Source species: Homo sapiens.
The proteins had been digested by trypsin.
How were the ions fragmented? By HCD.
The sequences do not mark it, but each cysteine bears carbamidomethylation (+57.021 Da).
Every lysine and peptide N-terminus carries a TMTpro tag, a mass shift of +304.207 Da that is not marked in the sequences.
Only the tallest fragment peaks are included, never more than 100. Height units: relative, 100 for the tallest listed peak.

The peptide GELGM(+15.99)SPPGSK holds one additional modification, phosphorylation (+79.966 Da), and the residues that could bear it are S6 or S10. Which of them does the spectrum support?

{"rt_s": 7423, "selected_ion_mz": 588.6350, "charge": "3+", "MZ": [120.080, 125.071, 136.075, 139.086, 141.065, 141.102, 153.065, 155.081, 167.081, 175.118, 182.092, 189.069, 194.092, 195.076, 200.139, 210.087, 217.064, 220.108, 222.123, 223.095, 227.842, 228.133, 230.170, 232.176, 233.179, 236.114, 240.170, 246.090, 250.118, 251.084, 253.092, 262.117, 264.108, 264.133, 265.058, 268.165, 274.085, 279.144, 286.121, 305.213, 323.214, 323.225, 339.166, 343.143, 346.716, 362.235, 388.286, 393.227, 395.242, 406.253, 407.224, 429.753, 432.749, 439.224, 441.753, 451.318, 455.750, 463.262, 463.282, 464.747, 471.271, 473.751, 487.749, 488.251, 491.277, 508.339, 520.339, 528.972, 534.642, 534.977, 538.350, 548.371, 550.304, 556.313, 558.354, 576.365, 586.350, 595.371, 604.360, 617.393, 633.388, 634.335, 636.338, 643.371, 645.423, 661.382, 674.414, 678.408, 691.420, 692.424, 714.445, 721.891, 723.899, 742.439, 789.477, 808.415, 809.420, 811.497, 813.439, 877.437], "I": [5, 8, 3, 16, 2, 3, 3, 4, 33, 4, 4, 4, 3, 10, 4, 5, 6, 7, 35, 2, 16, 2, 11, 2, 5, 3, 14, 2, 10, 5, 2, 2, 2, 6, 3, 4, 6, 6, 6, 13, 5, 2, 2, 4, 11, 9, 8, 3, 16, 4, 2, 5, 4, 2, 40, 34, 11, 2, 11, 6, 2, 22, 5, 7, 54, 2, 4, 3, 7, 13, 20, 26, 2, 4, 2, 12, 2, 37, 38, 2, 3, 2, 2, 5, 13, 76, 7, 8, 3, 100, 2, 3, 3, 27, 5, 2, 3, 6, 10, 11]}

The modified site is S6, giving GELGM(+15.99)S(+79.97)PPGSK. Placement on S6 fits y2 at 538.350, y3 at 595.371 and y4 at 692.424; placement on S10 does not.

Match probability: 0.99
Ion assignments:
155.081: int PG
265.058: int S(+79.97)P
305.213: cleaved tag
339.166: int PPGS
346.716: y4(2+)
362.235: b1
395.242: y5(2+)
429.753: y6-98(2+)
451.318: y1
463.282: a2
491.277: b2
520.339: y2-18
538.350: y2
576.365: a3
586.350: b3-18
595.371: y3
604.360: b3
633.388: a4
643.371: b4-18
661.382: b4
674.414: y4-18
692.424: y4
789.477: y5
808.415: b5
877.437: b6-98